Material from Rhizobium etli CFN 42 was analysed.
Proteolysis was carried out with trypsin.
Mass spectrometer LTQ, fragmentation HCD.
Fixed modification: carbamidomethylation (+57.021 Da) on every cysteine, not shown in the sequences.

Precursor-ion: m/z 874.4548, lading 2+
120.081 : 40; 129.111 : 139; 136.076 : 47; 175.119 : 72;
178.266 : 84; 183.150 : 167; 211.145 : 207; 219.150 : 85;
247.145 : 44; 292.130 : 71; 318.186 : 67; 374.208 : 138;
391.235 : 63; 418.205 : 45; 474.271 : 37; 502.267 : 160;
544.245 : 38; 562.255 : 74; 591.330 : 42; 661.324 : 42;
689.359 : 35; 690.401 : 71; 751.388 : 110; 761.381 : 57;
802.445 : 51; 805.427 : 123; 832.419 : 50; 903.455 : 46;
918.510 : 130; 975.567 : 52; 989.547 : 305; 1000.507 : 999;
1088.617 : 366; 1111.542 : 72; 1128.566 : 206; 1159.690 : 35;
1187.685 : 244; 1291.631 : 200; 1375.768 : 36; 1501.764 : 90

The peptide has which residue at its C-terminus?
Arginine [R].

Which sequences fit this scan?
FVPLYQPAASVEEAAR [firm, 99%]

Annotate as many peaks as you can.
120.081  immonium F
136.076  immonium Y
175.119  y1
183.150  PL-CO internal
211.145  PL internal
219.150  a2
247.145  b2
292.130  YQ internal
374.208  PLY internal
502.267  PLYQ internal
751.388  y14++
761.381  y7
832.419  y8
903.455  y9
1000.507  y10
1111.542  y11-NH3
1128.566  y11
1291.631  y12
1501.764  y14

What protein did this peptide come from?
6-phosphogluconolactonase (pgl, Q2KCB7), residues 99 to 114.

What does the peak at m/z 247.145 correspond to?
The peak at m/z 247.145 is b2: the first 2 residues (FV), charge 1+.

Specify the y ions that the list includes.
y1, y7, y8, y9, y10, y11, y12 and y14.